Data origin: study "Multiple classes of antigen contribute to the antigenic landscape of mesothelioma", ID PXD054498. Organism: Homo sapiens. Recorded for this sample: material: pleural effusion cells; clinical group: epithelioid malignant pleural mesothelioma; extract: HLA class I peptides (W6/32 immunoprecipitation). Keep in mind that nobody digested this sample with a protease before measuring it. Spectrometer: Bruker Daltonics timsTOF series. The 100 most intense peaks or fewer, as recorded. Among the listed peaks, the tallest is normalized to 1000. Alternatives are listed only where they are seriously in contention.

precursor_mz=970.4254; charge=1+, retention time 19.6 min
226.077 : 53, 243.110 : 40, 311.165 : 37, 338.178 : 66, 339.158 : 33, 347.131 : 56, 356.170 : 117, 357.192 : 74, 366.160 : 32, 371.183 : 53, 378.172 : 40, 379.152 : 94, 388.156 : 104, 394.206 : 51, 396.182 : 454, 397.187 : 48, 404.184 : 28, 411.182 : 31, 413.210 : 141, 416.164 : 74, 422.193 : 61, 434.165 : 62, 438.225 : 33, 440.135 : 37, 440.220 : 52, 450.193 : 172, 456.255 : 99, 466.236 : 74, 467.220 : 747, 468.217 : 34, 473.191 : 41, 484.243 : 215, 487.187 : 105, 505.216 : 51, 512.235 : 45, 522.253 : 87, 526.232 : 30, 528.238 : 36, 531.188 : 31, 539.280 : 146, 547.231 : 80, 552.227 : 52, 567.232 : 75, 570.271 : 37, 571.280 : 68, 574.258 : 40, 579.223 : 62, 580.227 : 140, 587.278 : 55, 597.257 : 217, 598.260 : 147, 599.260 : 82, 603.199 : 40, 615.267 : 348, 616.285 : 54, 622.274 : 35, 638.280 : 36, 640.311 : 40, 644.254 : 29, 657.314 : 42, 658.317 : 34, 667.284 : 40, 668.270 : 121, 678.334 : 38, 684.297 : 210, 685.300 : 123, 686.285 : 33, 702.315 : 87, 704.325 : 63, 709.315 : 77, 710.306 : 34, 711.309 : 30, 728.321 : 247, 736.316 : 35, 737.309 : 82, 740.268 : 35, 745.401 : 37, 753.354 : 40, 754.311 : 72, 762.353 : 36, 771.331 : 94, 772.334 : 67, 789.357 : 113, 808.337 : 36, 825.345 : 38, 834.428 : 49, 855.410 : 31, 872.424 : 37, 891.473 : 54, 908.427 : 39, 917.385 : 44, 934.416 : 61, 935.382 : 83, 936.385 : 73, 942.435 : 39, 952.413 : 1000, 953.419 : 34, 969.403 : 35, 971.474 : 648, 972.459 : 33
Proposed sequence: QNIGAMSSY
Confidence: 98%
Molecular formula: C40H63N11O15S; Calculated monoisotopic mass: 969.4226 Da; Precursor mass error: -4.6 ppm; Share of listed intensity explained: 51%; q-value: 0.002
Matched peaks: 243.11 b2, 347.13 int GAMS, 396.18 b4-NH3, 397.19 b4-NH3 isotope, 413.21 b4, 456.26 a5, 466.24 b5-H2O, 467.22 b5-NH3, 468.22 b5-NH3 isotope, 484.24 b5, 487.19 y4, 597.26 y6-H2O, 598.26 y6-H2O isotope, 599.26 y6-H2O 2nd isotope, 615.27 y6, 684.30 b7-H2O, 685.30 b7-H2O isotope, 702.32 b7, 710.31 y7-H2O, 711.31 y7-H2O isotope, 728.32 y7, 771.33 b8-H2O, 772.33 b8-H2O isotope, 789.36 b8, 825.35 y8-NH3, 952.41 parent-H2O, 953.42 parent-H2O isotope